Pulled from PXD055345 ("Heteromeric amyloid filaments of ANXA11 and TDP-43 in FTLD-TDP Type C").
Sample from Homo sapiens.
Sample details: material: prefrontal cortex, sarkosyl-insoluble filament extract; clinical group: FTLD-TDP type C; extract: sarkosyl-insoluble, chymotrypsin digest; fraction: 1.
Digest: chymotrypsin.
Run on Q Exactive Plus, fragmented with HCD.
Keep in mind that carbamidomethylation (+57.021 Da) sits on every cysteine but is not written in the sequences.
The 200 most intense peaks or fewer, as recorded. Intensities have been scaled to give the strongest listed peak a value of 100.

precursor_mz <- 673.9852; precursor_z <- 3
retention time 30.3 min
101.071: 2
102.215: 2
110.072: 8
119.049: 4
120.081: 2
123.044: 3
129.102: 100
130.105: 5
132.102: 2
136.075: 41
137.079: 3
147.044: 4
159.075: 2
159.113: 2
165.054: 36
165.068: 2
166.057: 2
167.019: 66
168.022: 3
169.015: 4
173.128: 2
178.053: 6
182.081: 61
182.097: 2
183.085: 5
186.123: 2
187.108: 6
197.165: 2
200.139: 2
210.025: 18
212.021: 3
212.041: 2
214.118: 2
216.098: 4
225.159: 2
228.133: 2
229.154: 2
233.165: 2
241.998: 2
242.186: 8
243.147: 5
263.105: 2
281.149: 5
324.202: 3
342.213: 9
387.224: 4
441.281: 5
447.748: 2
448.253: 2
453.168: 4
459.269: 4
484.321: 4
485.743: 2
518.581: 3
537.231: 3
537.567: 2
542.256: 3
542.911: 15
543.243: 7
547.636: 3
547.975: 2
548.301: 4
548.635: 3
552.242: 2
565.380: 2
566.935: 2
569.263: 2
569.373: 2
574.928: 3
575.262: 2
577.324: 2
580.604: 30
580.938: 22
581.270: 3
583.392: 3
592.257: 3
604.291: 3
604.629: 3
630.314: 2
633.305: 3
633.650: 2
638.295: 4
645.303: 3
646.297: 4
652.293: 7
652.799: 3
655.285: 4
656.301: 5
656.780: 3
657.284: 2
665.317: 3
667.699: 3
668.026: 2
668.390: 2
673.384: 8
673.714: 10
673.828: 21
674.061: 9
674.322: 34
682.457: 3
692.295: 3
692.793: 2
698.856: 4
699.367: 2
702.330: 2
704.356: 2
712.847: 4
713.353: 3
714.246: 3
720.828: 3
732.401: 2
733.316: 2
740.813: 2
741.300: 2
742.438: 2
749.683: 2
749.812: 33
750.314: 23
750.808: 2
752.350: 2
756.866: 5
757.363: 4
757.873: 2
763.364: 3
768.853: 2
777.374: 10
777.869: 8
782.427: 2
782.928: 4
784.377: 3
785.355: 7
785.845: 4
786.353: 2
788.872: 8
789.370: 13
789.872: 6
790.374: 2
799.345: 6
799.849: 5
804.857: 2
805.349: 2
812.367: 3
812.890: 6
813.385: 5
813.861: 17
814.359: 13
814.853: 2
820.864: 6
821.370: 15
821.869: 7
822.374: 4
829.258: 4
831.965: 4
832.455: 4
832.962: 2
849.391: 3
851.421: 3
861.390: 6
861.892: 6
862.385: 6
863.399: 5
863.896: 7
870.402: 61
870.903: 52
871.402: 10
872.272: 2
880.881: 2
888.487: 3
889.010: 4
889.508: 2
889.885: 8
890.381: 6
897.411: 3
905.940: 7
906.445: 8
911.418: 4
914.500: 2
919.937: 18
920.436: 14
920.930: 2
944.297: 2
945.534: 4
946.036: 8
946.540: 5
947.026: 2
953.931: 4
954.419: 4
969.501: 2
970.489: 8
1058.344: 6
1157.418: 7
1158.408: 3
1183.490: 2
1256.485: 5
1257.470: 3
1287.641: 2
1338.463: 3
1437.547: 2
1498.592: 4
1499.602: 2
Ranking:
1. IKGGKVVNDDCTHEADVY, probability 99%
Mods: only the fixed ones | Molecular formula: C85H134N24O31S | Calculated mass: 2018.9368 Da | Error: -1.5 ppm | Intensity explained: 28% | Backbone bonds with an ion: 11 of 17 | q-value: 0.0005 | Organism: Homo sapiens | Precursor neutral mass: 2018.934 Da | Order not fixed by the main ion series: G3-K5, N8-T12
Peak identities:
mz,ion
182.081,y1
281.149,y2
733.316,y6
1437.547,y12
889.885,y16++
953.931,y17++
242.186,b2
484.321,b5
583.392,b6
682.457,b7
1287.641,b12
712.847,b13++
777.374,b14++
812.890,b15++
870.402,b16++
919.937,b17++
880.881,y16-H2O++
225.159,b2-NH3
565.380,b6-H2O
768.853,b14-NH3++
911.418,b17-NH3++
342.213,GGKV internal
441.281,KVVN internal
110.072,imm H
136.075,imm Y
137.079,imm Y M+1
183.085,y1 M+1
713.353,b13++ M+1
777.869,b14++ M+1
813.385,b15++ M+1
870.903,b16++ M+1
871.402,b16++ M+2
890.381,y16++ M+1
920.436,b17++ M+1
920.930,b17++ M+2